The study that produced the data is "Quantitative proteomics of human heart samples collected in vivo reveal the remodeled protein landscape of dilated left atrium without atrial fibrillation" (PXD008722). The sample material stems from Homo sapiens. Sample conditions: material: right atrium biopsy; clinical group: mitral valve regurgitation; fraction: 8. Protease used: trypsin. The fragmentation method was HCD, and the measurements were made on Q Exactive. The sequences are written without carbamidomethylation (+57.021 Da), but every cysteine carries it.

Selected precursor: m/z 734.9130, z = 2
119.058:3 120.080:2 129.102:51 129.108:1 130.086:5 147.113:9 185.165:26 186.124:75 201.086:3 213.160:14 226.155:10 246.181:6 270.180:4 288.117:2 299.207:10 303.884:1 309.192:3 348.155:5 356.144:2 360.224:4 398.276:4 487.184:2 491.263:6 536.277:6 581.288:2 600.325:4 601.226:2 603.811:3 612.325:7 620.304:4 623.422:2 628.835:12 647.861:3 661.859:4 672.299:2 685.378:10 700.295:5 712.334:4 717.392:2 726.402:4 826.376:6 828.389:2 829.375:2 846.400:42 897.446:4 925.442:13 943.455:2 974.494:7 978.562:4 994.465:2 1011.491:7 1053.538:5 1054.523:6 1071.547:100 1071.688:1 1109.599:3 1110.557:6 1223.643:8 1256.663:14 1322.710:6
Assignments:
| m/z | ion |
|---|---|
| 147.113 | y1 +K |
| 246.181 | y2 +V |
| 360.224 | y3 +N |
| 491.263 | y4 +M |
| 620.304 | y5 +E |
| 846.400 | y7 +PE |
| 974.494 | y8 +K |
| 1071.547 | y9 +P |
| 536.277 | y9^2 |
| 600.325 | y10^2 +K |
| 1256.663 | y11 +G |
| 628.835 | y11^2 |
| 685.378 | y12^2 +L |
| 213.160 | b2 +VL |
| 270.180 | b3 +G |
| 398.276 | b4 +K |
| 623.422 | b6 +PK |
| 978.562 | b9 +PEE |
| 1109.599 | b10 +M |
| 1223.643 | b11 +N |
| 612.325 | b11^2 |
| 1322.710 | b12 +V |
| 661.859 | b12^2 |
| 129.102 | y1-H2O |
| 130.086 | y1-NH3 |
| 828.389 | y7-H2O |
| 829.375 | y7-NH3 |
| 1053.538 | y9-H2O |
| 1054.523 | y9-NH3 |
| 603.811 | b11-NH3^2 |
| 185.165 | a2 |
| 726.402 | parent-NH3^2 |
| 186.124 | internal-GK |
| 226.155 | internal-KP |
| 299.207 | internal-LGK |
| 356.144 | internal-PEE |
| 487.184 | internal-PEEM |
| 581.288 | internal-PKPEE |
| 601.226 | internal-PEEMN |
| 700.295 | internal-PEEMNV |
| 712.334 | internal-PKPEEM |
Best hit: VLGKPKPEEMNVK
Conf.: firm
Error: -0.3 ppm | Bonds covered: 11 of 12 | Organism: Homo sapiens | Observed mass: 1467.811 Da